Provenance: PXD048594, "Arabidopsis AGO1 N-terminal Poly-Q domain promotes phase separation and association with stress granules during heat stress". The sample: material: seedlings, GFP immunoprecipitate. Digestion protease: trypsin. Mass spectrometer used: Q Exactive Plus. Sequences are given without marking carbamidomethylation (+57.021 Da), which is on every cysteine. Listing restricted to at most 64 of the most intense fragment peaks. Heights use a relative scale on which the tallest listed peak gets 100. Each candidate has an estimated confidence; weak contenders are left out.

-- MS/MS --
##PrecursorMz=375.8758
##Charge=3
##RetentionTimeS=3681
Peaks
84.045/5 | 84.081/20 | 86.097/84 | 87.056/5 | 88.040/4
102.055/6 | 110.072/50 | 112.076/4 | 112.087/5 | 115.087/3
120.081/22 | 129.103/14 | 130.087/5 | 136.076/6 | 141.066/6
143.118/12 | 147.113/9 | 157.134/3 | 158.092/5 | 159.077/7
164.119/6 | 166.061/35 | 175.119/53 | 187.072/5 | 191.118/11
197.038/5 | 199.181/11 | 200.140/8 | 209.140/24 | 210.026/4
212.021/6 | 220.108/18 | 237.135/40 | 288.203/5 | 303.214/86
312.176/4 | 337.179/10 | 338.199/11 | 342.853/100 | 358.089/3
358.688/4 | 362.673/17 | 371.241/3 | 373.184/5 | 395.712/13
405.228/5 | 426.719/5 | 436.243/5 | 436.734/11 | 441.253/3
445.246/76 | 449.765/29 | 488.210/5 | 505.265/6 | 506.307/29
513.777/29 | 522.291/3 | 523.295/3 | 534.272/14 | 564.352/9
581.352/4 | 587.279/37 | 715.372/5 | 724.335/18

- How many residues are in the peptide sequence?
  Number of residues: 9.

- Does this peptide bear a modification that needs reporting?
  None to report.

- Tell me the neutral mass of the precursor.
  Take the m/z, subtract 1.00728, multiply what remains by 3, and you get 1124.606 Da.

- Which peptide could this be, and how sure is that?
  #1 VHVDRTDKR, probability 0.99

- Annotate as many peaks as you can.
  175.12: y1
303.21: y2
338.20: y5^2
395.71: y6^2
445.25: y7^2
513.78: y8^2
342.85: y8^3
237.14: b2
158.09: y1-NH3
436.24: y7-H2O^2
436.73: y7-NH3^2
505.27: y8-NH3^2
209.14: a2
373.18: internal-DRT
488.21: internal-DRTD
84.08: imm K-NH3
88.04: imm D
110.07: imm H
112.09: imm R-NH3